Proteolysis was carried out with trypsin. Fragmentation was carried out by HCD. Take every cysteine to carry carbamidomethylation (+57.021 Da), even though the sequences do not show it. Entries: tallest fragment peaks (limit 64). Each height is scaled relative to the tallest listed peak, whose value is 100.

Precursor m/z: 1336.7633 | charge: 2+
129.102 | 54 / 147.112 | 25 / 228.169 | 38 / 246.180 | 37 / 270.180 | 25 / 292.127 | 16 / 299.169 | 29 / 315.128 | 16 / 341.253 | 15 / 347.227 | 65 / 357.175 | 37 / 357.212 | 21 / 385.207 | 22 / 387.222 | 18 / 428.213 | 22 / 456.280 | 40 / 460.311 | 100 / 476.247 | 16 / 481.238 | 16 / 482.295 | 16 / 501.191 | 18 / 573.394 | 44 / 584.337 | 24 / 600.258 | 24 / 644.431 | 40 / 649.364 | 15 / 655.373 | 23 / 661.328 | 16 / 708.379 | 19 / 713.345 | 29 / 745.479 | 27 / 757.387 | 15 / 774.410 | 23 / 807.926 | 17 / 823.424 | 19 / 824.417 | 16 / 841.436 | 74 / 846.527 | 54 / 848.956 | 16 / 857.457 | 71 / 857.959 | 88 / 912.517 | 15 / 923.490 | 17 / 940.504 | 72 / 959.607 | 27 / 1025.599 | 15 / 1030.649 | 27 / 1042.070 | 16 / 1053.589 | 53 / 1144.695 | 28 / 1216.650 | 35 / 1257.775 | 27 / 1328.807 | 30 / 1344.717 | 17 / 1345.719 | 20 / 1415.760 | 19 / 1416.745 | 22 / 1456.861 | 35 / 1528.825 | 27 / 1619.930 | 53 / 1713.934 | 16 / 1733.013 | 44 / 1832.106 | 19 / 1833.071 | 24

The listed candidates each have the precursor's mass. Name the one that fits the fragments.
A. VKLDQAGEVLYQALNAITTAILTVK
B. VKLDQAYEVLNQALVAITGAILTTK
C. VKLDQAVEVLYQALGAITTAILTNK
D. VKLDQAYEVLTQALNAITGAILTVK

The answer is A.

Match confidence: 0.99
Labelled peaks: {"460.311": "y4", "857.959": "b16++ isotope", "841.436": "b8", "940.504": "b9", "857.457": "b16++", "347.227": "y3", "846.527": "y8", "129.102": "y1-H2O", "1619.930": "y15", "1053.589": "b10", "573.394": "y5", "1733.013": "y16", "644.431": "y6", "456.280": "b4", "228.169": "b2", "246.180": "y2", "357.175": "int LDQ", "1456.861": "y14", "1216.650": "b11", "1328.807": "y13", "299.169": "int ALN", "1144.695": "y11", "1257.775": "y12", "1030.649": "y10", "745.479": "y7", "959.607": "y9", "1528.825": "b14", "147.112": "y1", "584.337": "b5", "655.373": "b6", "428.213": "int LDQA", "357.212": "int KLD", "1345.719": "b12 isotope", "823.424": "b8-H2O", "708.379": "b13++", "387.222": "int AITT", "1344.717": "b12", "824.417": "b8-NH3", "476.247": "int LYQA", "292.127": "int YQ", "315.128": "int DQA", "1025.599": "a10", "912.517": "a9", "341.253": "b3"}